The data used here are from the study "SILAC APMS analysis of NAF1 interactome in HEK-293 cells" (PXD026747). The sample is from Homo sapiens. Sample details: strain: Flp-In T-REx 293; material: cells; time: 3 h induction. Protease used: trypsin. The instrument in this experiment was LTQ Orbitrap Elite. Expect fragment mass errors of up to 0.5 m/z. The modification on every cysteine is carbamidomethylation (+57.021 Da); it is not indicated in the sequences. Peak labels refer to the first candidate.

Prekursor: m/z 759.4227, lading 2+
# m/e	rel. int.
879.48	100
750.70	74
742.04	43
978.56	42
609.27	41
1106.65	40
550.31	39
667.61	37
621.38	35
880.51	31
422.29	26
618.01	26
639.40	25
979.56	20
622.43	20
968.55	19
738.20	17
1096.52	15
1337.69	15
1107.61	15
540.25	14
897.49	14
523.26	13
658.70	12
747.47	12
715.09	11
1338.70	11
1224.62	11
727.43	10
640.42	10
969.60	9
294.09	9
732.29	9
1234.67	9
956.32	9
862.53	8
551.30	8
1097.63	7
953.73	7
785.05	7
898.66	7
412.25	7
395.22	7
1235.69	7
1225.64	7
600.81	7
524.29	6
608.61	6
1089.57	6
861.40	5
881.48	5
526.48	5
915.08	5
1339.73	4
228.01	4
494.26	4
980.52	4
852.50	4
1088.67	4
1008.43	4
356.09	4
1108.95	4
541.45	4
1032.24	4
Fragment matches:
y2 +LR(+6.02)	294.09
y3 +Q	422.29
y4 +Q	550.31
y5 +A	621.38
y7 +EE	879.48
y8 +V	978.56
y9 +Q	1106.65
y10 +Q	1234.67
y10(2+)	618.01
y11(2+) +V	667.61
b4	412.25
b5 +Q	540.25
b6 +V	639.40
b8 +EE	897.49
b9 +A	968.55
b10 +Q	1096.52
b11 +Q	1224.62
b12 +L	1337.69
y7-H2O	861.40
y7-NH3	862.53
y9-H2O	1088.67
y9-NH3	1089.57
b4-NH3	395.22
b5-NH3	523.26
parent-H2O(2+)	750.70
b5 M+1	541.45
y4 M+1	551.30
b6 M+1	640.42
y7 M+1	880.51
b8 M+1	898.66
b9 M+1	969.60
y8 M+1	979.56
b10 M+1	1097.63
y9 M+1	1107.61
b11 M+1	1225.64
y10 M+1	1235.69
b12 M+1	1338.70
Top candidate: LAVQQVEEAQQLR(+6.02), probability 0.99
Modified residues: a heavy SILAC label on R13
Elemental formula: C58[13C]6H110N20O22
Calculated mass: 1516.8305 Da
Precursor error: +0.2 ppm
Taxon: Homo sapiens
Neutral mass: 1516.831 Da
Residues the ladder does not order: L1-A2